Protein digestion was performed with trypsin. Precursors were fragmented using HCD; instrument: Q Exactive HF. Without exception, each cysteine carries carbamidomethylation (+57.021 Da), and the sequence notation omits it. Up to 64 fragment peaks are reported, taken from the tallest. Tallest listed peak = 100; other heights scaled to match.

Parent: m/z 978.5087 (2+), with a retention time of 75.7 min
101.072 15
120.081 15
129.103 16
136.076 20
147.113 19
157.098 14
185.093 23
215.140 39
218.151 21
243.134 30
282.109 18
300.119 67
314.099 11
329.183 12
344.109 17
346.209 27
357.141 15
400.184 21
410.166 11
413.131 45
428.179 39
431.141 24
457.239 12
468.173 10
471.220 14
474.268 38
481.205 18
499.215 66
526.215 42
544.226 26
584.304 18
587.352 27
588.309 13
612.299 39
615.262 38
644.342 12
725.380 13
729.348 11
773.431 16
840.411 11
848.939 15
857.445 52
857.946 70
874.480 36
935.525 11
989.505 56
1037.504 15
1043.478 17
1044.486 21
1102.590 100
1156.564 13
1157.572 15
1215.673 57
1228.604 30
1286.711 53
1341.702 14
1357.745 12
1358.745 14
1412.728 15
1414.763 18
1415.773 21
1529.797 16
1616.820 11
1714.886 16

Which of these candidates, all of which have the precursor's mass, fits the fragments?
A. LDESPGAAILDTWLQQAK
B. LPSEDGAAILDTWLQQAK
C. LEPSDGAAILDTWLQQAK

(C)

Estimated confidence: 99%
Assignments: {"147.11": "y1", "218.15": "y2", "346.21": "y3", "474.27": "y4", "587.35": "y5", "773.43": "y6", "874.48": "y7", "989.51": "y8", "1102.59": "y9", "1215.67": "y10", "1286.71": "y11", "1357.75": "y12", "1414.76": "y13", "1529.80": "y14", "1616.82": "y15", "857.45": "y16 2+", "243.13": "b2", "129.10": "y1-H2O", "329.18": "y3-NH3", "457.24": "y4-NH3", "848.94": "y16-NH3 2+", "215.14": "a2", "157.10": "int. PS-CO", "185.09": "int. PS", "282.11": "int. PSD-H2O", "300.12": "int. PSD", "357.14": "int. PSDG", "428.18": "int. PSDGA", "499.22": "int. PSDGAA", "101.07": "immonium Q", "857.95": "y16 2+ iso1", "1358.75": "y12 iso1", "1415.77": "y13 iso1"}